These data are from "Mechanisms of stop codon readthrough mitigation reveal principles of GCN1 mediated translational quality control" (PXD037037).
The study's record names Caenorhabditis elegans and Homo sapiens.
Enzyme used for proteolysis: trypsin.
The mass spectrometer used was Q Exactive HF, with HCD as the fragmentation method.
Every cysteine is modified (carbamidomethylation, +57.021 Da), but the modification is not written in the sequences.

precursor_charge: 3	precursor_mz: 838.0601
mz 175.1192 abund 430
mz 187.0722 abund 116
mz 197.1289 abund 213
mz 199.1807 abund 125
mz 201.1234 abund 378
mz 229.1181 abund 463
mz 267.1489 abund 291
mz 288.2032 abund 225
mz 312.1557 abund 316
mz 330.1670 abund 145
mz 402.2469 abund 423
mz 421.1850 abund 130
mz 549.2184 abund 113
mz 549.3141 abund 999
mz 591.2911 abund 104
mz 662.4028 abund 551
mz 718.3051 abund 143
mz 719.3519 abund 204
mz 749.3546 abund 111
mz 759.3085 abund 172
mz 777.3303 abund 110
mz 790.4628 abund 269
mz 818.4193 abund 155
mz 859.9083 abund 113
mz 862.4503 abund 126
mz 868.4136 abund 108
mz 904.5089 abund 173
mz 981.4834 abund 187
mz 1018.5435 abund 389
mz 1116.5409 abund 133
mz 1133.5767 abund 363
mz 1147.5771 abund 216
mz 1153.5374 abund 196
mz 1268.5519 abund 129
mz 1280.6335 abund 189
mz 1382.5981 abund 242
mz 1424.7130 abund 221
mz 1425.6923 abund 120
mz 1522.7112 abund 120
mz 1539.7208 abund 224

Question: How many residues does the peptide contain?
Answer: Its length is 23 residues.

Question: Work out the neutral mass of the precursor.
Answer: Taking the proton mass 1.00728 off the m/z and then multiplying by 3 gives 2511.158 Da.

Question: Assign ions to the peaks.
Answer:
mz,ion
175.1192,y1
288.2032,y2
402.2469,y3
549.3141,y4
662.4028,y5
790.4628,y6
904.5089,y7
1018.5435,y8
1133.5767,y9
1280.6335,y10
1424.7130,y12
1539.7208,y13
868.4136,y15 2+
229.1181,b2
330.1670,b3
777.3303,b8
1116.5409,y9-NH3
1522.7112,y13-NH3
859.9083,y15-NH3 2+
312.1557,b3-H2O
759.3085,b8-H2O
201.1234,a2
187.0722,internal GE
197.1289,internal PV

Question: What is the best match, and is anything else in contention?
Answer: VETSSSGEPVDGSFDNNQIFNLR
Est. probability: 0.99
Another precursor seems to contribute: FFNDGDYVQAVMDR [z=2] - y3 421.1850, y5 591.2911, y6 719.3519, y7 818.4193, y8 981.4834, y10 1153.5374, y11 1268.5519, y12 1382.5981